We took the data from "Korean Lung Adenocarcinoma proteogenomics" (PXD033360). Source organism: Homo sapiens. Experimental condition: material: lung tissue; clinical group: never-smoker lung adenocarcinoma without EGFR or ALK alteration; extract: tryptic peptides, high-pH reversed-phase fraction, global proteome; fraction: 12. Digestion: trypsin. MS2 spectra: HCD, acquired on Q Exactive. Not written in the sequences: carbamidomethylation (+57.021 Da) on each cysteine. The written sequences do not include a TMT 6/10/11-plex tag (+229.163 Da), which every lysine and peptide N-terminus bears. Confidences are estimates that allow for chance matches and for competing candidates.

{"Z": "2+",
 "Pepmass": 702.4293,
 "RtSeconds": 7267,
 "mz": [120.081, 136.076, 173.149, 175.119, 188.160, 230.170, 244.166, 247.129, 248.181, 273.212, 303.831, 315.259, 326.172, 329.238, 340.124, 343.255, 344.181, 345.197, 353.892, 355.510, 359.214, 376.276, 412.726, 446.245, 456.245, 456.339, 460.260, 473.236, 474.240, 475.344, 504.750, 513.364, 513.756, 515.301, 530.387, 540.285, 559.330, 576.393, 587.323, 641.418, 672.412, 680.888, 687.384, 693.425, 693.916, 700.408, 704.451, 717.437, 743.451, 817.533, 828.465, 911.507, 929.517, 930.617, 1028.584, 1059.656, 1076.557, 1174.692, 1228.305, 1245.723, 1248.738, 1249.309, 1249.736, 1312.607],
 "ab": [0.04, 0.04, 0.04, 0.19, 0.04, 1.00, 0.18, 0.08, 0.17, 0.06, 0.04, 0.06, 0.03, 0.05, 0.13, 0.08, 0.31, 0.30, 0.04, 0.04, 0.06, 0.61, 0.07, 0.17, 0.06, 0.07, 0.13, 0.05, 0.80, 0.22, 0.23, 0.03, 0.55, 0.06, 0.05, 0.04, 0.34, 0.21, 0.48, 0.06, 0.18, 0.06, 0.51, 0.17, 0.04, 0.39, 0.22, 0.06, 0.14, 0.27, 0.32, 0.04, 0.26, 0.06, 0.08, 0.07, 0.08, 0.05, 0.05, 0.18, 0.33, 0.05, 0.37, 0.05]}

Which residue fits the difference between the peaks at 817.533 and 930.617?
The step is 113.084; leucine or isoleucine (L/I) has residue mass 113.084 and matches it.

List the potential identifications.
1. DEILQTVK - very strong

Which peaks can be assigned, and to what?
ion	m/z
intact tag	230.170
b2	474.240
y1	376.276
b3	587.323
b4	700.408
a3	559.330
b5	828.465
b1	345.197
y5	817.533
b6	929.517
y2	475.344
y4	704.451
y3	576.393
a4	672.412
a2	446.245
prec-H2O++	693.425
b7	1028.584
y7	1059.656
y6	930.617
b6-H2O	911.507
prec-NH3++	693.916

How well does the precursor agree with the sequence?
We calculate m/z 702.4291, so the error is +0.2 ppm.